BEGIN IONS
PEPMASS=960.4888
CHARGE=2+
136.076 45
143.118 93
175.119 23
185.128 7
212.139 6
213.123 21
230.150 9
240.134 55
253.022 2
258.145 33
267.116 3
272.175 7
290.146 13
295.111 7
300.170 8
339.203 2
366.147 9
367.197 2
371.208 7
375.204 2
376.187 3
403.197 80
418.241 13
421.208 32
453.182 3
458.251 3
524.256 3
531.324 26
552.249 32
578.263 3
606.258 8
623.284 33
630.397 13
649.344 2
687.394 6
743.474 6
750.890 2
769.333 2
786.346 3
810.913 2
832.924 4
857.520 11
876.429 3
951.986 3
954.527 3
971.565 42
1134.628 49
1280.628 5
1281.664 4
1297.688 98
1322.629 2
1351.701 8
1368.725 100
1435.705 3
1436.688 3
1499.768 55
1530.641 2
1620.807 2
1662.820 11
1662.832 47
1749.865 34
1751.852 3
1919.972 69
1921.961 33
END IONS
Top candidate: [Carbamidomethyl]-LSYMAYYNNLVLKDR
Chance of being right: 0.80
Peak identities: y11 at 1368.73, y10 at 1297.69, a1 at 143.12, b3-H2O at 403.20, precursor at 1919.97, y12 at 1499.77, b2-H2O at 240.13, y9 at 1134.63, y13 at 1662.83, imm Y at 136.08, y8 at 971.57, y14 at 1749.87, b2 at 258.15, b5 at 623.28, b3 at 421.21, b4 at 552.25, y4 at 531.32, y1 at 175.12, y2 at 290.15, y3 at 418.24, y5 at 630.40, y7 at 857.52, int(YMA) at 366.15, a2 at 230.15, y11-NH3 at 1351.70, int(YM) at 295.11, y6 at 743.47, b6 at 786.35, y8-NH3 at 954.53, int(SYMA) at 453.18, a4 at 524.26, int(YM-CO) at 267.12, y10 2+ at 649.34

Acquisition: The biological source of the sample is Nematostella vectensis. The proteins were cleaved with trypsin. For these measurements the instrument was Q Exactive. Multiply charged fragments may be listed at their singly charged m/z, since the data were charge-deconvoluted.